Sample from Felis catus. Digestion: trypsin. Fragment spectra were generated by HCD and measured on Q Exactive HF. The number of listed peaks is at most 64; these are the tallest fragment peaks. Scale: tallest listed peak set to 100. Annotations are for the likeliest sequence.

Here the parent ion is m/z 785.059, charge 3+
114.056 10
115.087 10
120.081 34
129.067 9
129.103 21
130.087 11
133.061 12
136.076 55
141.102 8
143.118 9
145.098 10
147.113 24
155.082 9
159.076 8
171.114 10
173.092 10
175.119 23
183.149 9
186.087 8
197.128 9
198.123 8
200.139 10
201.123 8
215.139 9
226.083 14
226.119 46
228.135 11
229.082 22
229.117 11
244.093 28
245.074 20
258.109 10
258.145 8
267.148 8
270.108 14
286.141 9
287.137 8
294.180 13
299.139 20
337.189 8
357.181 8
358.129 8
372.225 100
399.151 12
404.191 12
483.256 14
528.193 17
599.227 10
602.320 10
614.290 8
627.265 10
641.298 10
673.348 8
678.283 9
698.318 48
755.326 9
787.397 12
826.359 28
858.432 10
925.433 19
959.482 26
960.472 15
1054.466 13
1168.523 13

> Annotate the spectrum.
{"147.113": "y1", "372.225": "y3", "602.320": "y5", "673.348": "y6", "787.397": "y7", "858.432": "y8", "959.482": "y9", "226.119": "b3", "599.227": "b6", "826.359": "b8", "925.433": "b9", "1054.466": "b10", "1168.523": "b11", "129.103": "y1-H2O", "130.087": "y1-NH3", "258.145": "y2-NH3", "483.256": "y4-H2O", "141.102": "a2", "198.123": "a3", "270.108": "int. PGD", "287.137": "int. TAN", "399.151": "int. PGDE", "528.193": "int. PGDEE", "627.265": "int. PGDEEV"}

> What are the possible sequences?
APGDEEVQVENLITANATEPQK
Chance of being right: 0.99

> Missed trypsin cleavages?
There are none.